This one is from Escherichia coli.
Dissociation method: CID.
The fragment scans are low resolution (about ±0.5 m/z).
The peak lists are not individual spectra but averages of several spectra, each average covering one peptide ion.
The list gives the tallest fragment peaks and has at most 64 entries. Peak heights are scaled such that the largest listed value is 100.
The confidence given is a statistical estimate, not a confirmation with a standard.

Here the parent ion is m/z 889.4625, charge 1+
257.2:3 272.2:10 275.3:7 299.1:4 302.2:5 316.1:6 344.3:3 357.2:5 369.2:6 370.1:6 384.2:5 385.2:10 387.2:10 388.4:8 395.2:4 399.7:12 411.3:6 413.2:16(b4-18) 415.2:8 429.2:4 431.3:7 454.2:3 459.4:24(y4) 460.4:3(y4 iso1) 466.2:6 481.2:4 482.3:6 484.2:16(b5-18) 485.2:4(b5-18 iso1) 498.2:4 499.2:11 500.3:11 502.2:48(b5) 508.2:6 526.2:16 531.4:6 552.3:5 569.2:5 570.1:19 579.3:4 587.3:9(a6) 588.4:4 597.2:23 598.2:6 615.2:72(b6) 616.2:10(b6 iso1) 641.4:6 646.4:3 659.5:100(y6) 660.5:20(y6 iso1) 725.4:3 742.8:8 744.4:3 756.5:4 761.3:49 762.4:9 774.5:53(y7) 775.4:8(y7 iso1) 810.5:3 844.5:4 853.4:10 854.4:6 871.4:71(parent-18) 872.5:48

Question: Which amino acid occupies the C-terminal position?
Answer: K = lysine.

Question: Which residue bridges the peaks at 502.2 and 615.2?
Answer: The distance between the peaks is 113.0, which fits the residue mass of leucine or isoleucine (L/I), 113.1.

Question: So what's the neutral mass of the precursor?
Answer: Using (m/z − 1.00728) × 1, the mass is 888.455 Da.

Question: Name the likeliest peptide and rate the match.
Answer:
1. DDAEALKK | 99%

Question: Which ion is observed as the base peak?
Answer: The signal at m/z 659.5 corresponds to y6, namely the last 6 residues (AEALKK), charge 1+.

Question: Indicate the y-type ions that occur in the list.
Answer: y4, y6 and y7.